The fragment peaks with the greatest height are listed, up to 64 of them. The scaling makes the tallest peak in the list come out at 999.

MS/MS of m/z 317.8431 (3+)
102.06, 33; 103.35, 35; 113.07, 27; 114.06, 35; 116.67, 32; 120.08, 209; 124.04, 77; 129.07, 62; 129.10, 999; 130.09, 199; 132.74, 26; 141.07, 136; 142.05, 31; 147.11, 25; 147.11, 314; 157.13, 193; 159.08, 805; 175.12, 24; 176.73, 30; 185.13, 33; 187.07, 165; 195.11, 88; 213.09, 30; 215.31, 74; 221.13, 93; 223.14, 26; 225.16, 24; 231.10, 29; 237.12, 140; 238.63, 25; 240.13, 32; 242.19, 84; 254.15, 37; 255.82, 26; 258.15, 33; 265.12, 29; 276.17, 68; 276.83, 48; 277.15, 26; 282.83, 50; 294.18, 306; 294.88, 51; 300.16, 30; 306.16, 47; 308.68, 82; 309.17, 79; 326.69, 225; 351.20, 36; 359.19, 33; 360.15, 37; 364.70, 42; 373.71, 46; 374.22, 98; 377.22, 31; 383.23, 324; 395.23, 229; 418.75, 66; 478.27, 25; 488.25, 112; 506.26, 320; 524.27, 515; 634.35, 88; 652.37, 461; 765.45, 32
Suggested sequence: DALKETFK (99%)
PTMs: none
Formula: C43H70N10O14
Mass error: +0.2 ppm
Share of listed intensity explained: 77%
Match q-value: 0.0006
Precursor neutral mass: 950.507 Da
Termini: one end was not made by the enzyme
Annotated peaks:
102.06: immonium E
120.08: immonium F
129.10: y1-H2O
130.09: y1-NH3
147.11: y1
157.13: internal AL-CO
159.08: a2
185.13: internal AL
187.07: b2
213.09: internal ET-H2O
231.10: internal ET
240.13: internal KE-H2O
242.19: internal LK
255.82: y6^3+
258.15: internal KE
276.17: y2-H2O
277.15: y2-NH3
294.18: y2
326.69: y5^2+
359.19: internal KET
374.22: y6-H2O^2+
377.22: y3-H2O
383.23: y6^2+
395.23: y3
418.75: y7^2+
506.26: y4-H2O
524.27: y4
634.35: y5-H2O
652.37: y5
765.45: y6

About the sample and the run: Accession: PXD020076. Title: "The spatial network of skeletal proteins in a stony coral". The sample originates from Stylophora pistillata. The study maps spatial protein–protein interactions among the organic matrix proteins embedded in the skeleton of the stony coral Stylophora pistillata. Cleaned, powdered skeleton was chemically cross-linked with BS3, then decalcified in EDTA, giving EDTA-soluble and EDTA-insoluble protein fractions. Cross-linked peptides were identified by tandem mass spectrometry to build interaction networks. Sample conditions: material: skeleton (cleaned skeletal powder); treatment: BS3 cross-linking; extract: EDTA-soluble skeletal organic matrix. Protease for the digest: trypsin. Spectra were acquired on Q Exactive HF.